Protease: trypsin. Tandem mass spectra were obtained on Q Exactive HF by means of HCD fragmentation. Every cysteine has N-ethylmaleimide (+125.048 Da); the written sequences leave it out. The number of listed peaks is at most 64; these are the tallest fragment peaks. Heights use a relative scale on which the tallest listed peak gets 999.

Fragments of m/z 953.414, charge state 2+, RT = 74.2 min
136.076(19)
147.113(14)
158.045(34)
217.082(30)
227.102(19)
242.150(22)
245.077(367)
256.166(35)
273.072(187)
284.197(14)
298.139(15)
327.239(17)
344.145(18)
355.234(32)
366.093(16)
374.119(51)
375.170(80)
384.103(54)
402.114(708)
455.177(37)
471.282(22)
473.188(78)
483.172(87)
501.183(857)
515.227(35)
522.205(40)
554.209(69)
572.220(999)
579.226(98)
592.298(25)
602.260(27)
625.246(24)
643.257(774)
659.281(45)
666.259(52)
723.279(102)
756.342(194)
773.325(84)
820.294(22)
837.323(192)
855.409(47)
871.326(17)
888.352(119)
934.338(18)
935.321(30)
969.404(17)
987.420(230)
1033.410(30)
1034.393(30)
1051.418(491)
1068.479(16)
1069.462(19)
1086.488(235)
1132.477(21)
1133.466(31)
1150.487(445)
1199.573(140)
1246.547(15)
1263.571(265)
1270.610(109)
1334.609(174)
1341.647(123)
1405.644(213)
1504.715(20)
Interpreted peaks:
147.11: y1+ +K
375.17: y2+ +C
522.21: y3+ +M(+15.99)
579.23: y4+ +G
666.26: y5+ +S
723.28: y6+ +G
837.32: y7+ +N
1051.42: y9+ +VD
1150.49: y10+ +V
1263.57: y11+ +L
1334.61: y12+ +A
1405.64: y13+ +A
158.05: b1+ +(+42.01)-D
273.07: b2+ +D
501.18: b4+ +DI
572.22: b5+ +A
643.26: b6+ +A
756.34: b7+ +L
855.41: b8+ +V
515.23: y4-CH4SO+
602.26: y5-CH4SO+
659.28: y6-CH4SO+
773.33: y7-CH4SO+
820.29: y7-NH3+
888.35: y8-CH4SO+
934.34: y8-H2O+
935.32: y8-NH3+
987.42: y9-CH4SO+
1033.41: y9-H2O+
1034.39: y9-NH3+
1086.49: y10-CH4SO+
1132.48: y10-H2O+
1133.47: y10-NH3+
1199.57: y11-CH4SO+
1246.55: y11-NH3+
1270.61: y12-CH4SO+
1341.65: y13-CH4SO+
483.17: b4-H2O+
554.21: b5-H2O+
625.25: b6-H2O+
245.08: a2+
473.19: a4+
256.17: IAA internal
284.20: ALV internal
344.15: DDI internal
355.23: AALV internal
Hits:
  (+42.01)-DDDIAALVVDNGSGM(+15.99)CK (firm, 99%)
Modifications: acetylation on the N-terminus and oxidation on M15 | Chemical formula: C77H124N20O32S2 | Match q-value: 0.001 | Residues the ladder does not order: D3-I4, V9-D10